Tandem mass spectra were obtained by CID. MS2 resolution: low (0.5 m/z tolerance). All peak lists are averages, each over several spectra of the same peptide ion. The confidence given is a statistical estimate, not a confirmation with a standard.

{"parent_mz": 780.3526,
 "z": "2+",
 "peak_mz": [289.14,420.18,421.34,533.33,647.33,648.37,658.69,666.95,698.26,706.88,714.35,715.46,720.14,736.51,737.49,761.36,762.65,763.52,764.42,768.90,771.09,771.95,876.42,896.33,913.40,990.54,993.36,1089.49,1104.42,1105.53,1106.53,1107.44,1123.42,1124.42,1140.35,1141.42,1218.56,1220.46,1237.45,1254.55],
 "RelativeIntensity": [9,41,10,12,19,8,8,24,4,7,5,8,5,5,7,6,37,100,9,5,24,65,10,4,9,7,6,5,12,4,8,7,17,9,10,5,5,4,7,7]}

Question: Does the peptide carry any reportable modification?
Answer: Nope.

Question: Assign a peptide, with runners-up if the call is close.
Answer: INNNNNNDNIMNR
How sure: very high

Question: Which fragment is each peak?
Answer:
  420.18 y3
  666.95 y11++
  647.33 y5
  1123.42 b10-NH3
  533.33 y4
  1104.42 y9
  876.42 y7
  421.34 y3 iso1
  1124.42 b10-NH3 iso1
  289.14 y2
  913.40 b8
  648.37 y5 iso1
  990.54 y8
  1254.55 b11-NH3
  1218.56 y10
  1105.53 y9 iso1
  896.33 b8-NH3

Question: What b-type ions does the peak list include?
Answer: b8.

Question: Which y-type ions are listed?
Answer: y2, y3, y4, y5, y7, y8, y9, y10 and y11.

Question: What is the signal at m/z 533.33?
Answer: That peak, m/z 533.33, is y4: the last 4 residues (IMNR), charge 1+.